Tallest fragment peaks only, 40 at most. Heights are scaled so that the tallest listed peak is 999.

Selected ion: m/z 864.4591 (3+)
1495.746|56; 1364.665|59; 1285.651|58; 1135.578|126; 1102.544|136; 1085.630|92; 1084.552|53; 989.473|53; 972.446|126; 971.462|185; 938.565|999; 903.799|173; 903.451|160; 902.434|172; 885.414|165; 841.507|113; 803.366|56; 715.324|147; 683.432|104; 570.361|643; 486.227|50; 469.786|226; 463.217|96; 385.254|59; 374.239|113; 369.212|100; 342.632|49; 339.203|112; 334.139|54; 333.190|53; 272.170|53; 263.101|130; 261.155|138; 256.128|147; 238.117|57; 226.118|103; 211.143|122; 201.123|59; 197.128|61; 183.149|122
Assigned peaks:
int(LP-CO) 183.149
int(PV) 197.128
int(SL) 201.123
int(LP) 211.143
int(GPT-H2O) 238.117
int(GPT) 256.128
y_2 261.155
int(FD) 263.101
int(FDA) 334.139
int(PGTL) 369.212
y_3 374.239
int(SLFD) 463.217
y_9^2+ 469.786
y_5 570.361
b_8 803.366
y_8 841.507
b_9-NH3 885.414
b_9 902.434
y_9 938.565
b_10-H2O 971.462
b_10-NH3 972.446
b_10 989.473
b_11-H2O 1084.552
y_10 1085.630
b_11 1102.544
Peptide call: FGGPTNTQVSLFDAAFPGTLPVLNK
P(correct): 0.99
Theoretical neutral mass: 2590.3431 Da | Error: +4.8 ppm | Neutral mass: 2590.355 Da | Stretches of unproven order: F1-Q8, F12-A15, G18-L20, P21-V22, N24-K25

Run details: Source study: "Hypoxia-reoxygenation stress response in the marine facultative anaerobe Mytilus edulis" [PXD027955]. Sample source (organism): Mytilus edulis. Recorded for this sample: material: digestive gland mitochondria; extract: phosphoprotein enrichment; treatment: normoxic control. Protease used: trypsin. What were the spectra measured on? Q Exactive.